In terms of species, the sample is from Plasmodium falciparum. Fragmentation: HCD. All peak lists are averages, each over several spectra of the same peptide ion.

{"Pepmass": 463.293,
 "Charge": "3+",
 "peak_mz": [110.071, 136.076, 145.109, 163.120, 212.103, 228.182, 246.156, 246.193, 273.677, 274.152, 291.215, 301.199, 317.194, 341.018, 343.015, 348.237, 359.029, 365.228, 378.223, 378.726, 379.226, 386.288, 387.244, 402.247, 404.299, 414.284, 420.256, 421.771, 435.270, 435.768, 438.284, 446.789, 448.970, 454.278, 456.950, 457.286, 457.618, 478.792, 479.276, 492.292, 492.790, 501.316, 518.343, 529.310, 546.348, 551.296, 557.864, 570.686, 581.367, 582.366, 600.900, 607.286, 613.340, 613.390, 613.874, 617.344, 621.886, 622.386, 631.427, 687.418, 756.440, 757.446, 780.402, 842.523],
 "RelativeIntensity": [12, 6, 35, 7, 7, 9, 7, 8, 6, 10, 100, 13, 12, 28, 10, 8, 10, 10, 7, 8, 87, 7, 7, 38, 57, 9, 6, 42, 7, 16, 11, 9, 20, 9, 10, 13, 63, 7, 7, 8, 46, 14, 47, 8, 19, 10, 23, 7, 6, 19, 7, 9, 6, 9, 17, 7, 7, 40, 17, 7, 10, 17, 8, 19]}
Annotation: 145.109 tag ion, 212.103 int PN, 246.156 a1, 273.677 b2(2+), 274.152 b1, 291.215 y1, 379.226 b4(2+), 386.288 y2-H2O, 404.299 y2, 435.768 b5(2+), 457.286 precursor-H2O(3+), 457.618 precursor-NH3(3+), 492.790 b6(2+), 501.316 y3-NH3, 518.343 y3, 546.348 b2, 557.864 y7(2+), 631.427 y4, 757.446 b4, 842.523 y6
Putative peptide: [iTRAQ4plex]-EK[iTRAQ4plex]PNLNIK[iTRAQ4plex] (prob. 0.99)
Formula: C54[13C]9H110N15[15N]3O16 | Backbone bonds with an ion: 6 of 7